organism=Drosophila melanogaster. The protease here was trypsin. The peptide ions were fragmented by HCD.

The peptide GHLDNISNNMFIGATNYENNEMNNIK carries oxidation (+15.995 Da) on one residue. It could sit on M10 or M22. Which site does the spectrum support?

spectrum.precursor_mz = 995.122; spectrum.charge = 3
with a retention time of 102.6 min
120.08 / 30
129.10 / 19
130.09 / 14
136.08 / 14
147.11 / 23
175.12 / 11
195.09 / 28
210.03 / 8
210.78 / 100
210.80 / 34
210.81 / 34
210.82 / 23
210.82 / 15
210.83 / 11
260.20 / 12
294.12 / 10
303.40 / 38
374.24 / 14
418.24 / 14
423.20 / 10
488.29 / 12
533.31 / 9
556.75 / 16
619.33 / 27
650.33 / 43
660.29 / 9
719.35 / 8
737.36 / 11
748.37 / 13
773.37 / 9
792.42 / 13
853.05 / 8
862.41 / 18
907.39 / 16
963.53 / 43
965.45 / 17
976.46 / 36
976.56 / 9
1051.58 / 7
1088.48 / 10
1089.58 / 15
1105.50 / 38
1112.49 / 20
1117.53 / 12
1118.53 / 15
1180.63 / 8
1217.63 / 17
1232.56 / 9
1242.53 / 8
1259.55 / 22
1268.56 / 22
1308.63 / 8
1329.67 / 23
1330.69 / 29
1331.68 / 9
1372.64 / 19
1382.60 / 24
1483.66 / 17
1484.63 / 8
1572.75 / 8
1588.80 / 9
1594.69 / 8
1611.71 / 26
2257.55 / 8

Localized to M10: GHLDNISNNM(+15.99)FIGATNYENNEMNNIK. When tested against y5 at 619.33, y8 at 976.46 and y9 at 1105.50, the placement at M10 holds and the placement at M22 does not.

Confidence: 99%
Fragment annotation: 650.33 (b6), 1105.50 (y9), 976.46 (y8), 120.08 (imm(F)), 195.09 (b2), 619.33 (y5), 1611.71 (y14), 1382.60 (y11), 147.11 (y1), 1259.55 (b11), 1268.56 (y10), 1112.49 (b10), 129.10 (y1-H2O), 1372.64 (b12), 862.41 (y7), 965.45 (b9), 1483.66 (y12), 556.75 (b10^2+), 136.08 (imm(Y)), 130.09 (y1-NH3), 374.24 (y3), 748.37 (y6), 488.29 (y4), 260.20 (y2), 737.36 (b7), 1088.48 (y9-NH3), 423.20 (b4), 719.35 (b7-H2O), 1308.63 (b12-CH4SO), 1242.53 (b11-NH3), 1594.69 (y14-NH3)